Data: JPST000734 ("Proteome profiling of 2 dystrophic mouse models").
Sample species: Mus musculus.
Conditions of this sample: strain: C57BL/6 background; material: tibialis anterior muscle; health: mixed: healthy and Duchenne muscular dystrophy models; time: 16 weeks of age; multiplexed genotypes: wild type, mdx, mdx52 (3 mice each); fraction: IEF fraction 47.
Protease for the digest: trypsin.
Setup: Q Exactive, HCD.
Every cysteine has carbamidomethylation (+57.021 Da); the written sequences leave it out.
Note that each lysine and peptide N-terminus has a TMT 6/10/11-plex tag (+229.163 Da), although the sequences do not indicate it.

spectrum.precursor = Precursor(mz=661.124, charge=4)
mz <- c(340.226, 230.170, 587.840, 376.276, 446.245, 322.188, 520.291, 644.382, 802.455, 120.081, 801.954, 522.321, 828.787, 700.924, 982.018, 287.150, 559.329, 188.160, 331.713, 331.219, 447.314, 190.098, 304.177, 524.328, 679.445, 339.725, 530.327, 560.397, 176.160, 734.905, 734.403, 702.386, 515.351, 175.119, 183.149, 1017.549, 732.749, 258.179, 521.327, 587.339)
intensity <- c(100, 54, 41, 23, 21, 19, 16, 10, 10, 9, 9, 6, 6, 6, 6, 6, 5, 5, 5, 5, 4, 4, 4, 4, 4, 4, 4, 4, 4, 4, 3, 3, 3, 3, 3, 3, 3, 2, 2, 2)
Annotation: 376.276 is y1 +K, 679.445 is y3 +FR, 340.226 is y3^2, 520.291 is y7^2, 734.403 is y11^2, 732.749 is y15^3, 331.219 is b1 +T, 446.245 is b2 +D, 559.329 is b3 +L, 702.386 is b4 +E(me), 530.327 is b5^2 +K, 587.840 is b6^2 +D, 644.382 is b7^2 +I, 700.924 is b8^2 +I, 801.954 is b10^2 +SD, 982.018 is b14^2, 515.351 is y2-NH3, 258.179 is y2-NH3^2, 331.713 is y3-NH3^2, 304.177 is internal FR, 120.081 is imm(F), 230.170 is whole tag, 734.905 is y11^2 iso1, 802.455 is b10^2 iso1
Candidate sequences: {"TDLE(me)KDIISDTSGDFRK": "90%"}
Mods: methylation on E4; Monoisotopic mass: 2640.4579 Da; Intensity explained: 81%; Bonds covered: 11 of 16; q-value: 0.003; Precursor neutral mass: 2640.467 Da